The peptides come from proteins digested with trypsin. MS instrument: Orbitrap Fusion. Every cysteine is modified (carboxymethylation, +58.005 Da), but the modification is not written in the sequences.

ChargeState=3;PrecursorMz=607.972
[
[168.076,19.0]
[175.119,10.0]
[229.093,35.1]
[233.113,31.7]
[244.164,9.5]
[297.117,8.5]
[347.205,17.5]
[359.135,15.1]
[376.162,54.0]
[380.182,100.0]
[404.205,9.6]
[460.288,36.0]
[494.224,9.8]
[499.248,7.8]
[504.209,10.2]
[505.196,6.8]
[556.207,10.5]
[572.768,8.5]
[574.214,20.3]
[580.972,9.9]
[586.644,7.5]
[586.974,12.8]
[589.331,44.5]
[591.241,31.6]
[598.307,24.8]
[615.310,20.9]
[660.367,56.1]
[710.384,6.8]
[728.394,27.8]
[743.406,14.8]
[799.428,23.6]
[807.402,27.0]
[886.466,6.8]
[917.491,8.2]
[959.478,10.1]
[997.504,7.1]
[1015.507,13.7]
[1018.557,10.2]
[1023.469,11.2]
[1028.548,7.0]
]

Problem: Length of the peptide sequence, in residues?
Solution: The peptide has 16 residues.

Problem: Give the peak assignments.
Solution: 175.119 y1 | 347.205 y3 | 460.288 y4 | 589.331 y5 | 660.367 y6 | 807.402 y7 | 404.205 y7^2+ | 1023.469 y9 | 615.310 b5 | 728.394 b6 | 799.428 b7 | 886.466 b8 | 1015.507 b9 | 743.406 y7-CH4SO | 959.478 y9-CH4SO | 710.384 b6-H2O | 997.504 b9-H2O | 499.248 b9-H2O^2+ | 572.768 b10-H2O^2+

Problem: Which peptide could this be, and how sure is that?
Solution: KTQEQLASEM[Oxidation]AELTAR (99%)

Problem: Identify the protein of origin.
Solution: Moesin (Msn, P26041), residues 412 to 427.